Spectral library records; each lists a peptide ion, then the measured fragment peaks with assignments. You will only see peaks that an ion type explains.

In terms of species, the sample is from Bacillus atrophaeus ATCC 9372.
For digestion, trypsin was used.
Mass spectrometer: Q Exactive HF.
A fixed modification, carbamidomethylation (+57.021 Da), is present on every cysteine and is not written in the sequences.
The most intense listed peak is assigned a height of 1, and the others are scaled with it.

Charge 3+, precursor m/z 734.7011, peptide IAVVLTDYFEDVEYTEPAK
157.133 -- 0.13 = a2, 169.097 -- 0.05 = int(PA), 171.149 -- 0.06 = int(VV-CO),
185.128 -- 0.35 = b2, 185.164 -- 0.05 = int(VL-CO), 199.143 -- 0.08 = int(VV),
201.123 -- 0.09 = y2-NH3, 213.159 -- 0.06 = int(VL), 218.150 -- 0.11 = y2,
227.065 -- 0.05 = int(ED-H2O), 229.117 -- 0.08 = int(VE), 245.076 -- 0.07 = int(ED),
249.122 -- 0.05 = int(FE-CO), 270.181 -- 0.11 = int(AVV), 277.118 -- 0.12 = int(FE),
283.143 -- 0.08 = int(YF-CO), 284.196 -- 0.39 = b3, 297.191 -- 0.07 = y3-H2O,
311.137 -- 0.06 = int(YF), 315.202 -- 1.00 = y3, 344.145 -- 0.06 = int(EDV),
355.270 -- 0.10 = a4, 380.143 -- 0.08 = int(TDY), 383.265 -- 0.27 = b4,
426.233 -- 0.18 = y4-H2O, 429.235 -- 0.07 = int(VLTD), 444.245 -- 0.17 = y4,
496.350 -- 0.12 = b5, 545.292 -- 0.33 = y5, 579.390 -- 0.07 = b6-H2O,
694.409 -- 0.06 = b7-H2O, 708.356 -- 0.62 = y6, 712.426 -- 0.16 = b7,
819.386 -- 0.15 = y7-H2O, 837.397 -- 0.84 = y7, 857.468 -- 0.05 = b8-H2O,
875.488 -- 0.16 = b8, 936.467 -- 0.21 = y8, 1051.490 -- 0.36 = y9,
1162.517 -- 0.06 = y10-H2O, 1180.535 -- 0.28 = y10, 1327.607 -- 0.11 = y11
Estimated probability: 99%

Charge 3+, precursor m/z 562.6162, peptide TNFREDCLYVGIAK
120.081 -- 0.24 = immonium F, 129.102 -- 0.71 = y1-H2O, 130.086 -- 0.21 = y1-NH3,
133.042 -- 0.15 = immonium C(cam), 136.075 -- 1.00 = immonium Y, 143.117 -- 0.10 = int(GI-CO),
147.112 -- 0.32 = y1, 171.112 -- 0.12 = int(GI), 200.139 -- 0.17 = y2-H2O,
216.097 -- 0.32 = b2, 218.150 -- 0.62 = y2, 320.160 -- 0.16 = int(YVG),
341.216 -- 0.09 = int(VGIA), 373.654 -- 0.09 = b6-NH3++, 388.255 -- 0.83 = y4,
487.324 -- 0.63 = y5, 548.248 -- 0.14 = int(FRED), 650.384 -- 0.89 = y6,
735.876 -- 0.43 = y12++, 763.332 -- 0.31 = b6, 763.471 -- 0.17 = y7,
792.893 -- 0.17 = y13++, 923.366 -- 0.44 = b7, 1008.455 -- 0.17 = a8,
1019.413 -- 0.12 = b8-NH3, 1036.445 -- 0.26 = b8
Estimated probability: 99%

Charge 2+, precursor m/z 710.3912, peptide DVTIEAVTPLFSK
120.081 -- 1.00 = immonium F, 129.102 -- 0.72 = y1-H2O, 130.086 -- 0.27 = y1-NH3,
147.113 -- 0.35 = y1, 187.107 -- 0.63 = a2, 215.102 -- 0.47 = b2,
234.144 -- 0.18 = y2, 298.139 -- 0.77 = b3-H2O, 316.150 -- 0.49 = b3,
381.212 -- 0.27 = y3, 411.222 -- 0.25 = b4-H2O, 591.350 -- 0.91 = y5,
692.399 -- 0.49 = y6, 791.460 -- 0.26 = y7, 862.504 -- 0.57 = y8,
991.546 -- 0.85 = y9
Estimated probability: 99%